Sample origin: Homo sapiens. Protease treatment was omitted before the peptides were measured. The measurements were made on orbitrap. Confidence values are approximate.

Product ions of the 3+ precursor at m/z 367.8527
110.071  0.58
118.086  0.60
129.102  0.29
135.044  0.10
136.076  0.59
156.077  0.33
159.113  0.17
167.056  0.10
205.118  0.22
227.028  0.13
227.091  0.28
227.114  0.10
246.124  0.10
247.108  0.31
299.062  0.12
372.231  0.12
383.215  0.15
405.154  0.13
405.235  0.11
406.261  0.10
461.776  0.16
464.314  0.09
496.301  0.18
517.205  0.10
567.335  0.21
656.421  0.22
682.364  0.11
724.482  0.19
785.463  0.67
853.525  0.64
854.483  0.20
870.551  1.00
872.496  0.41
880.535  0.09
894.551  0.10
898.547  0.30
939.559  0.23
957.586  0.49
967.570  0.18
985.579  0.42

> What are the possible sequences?
QYQDAIRAH [high, 98%]

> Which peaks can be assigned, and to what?
110.071 (imm. H); 136.076 (imm. Y); 156.077 (y1); 227.114 (y2); 383.215 (y3); 496.301 (y4); 517.205 (b4-H2O); 567.335 (y5); 682.364 (y6)

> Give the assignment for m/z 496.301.
That's y4 at m/z 496.301, in other words the last 4 residues (IRAH), charge 1+.

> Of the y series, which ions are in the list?
y1, y2, y3, y4, y5 and y6.

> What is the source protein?
Coiled-coil and C2 domain-containing protein 1A (CC2D1A, Q6P1N0), residues 384 to 392 (not unique: other genes encoding it, 1).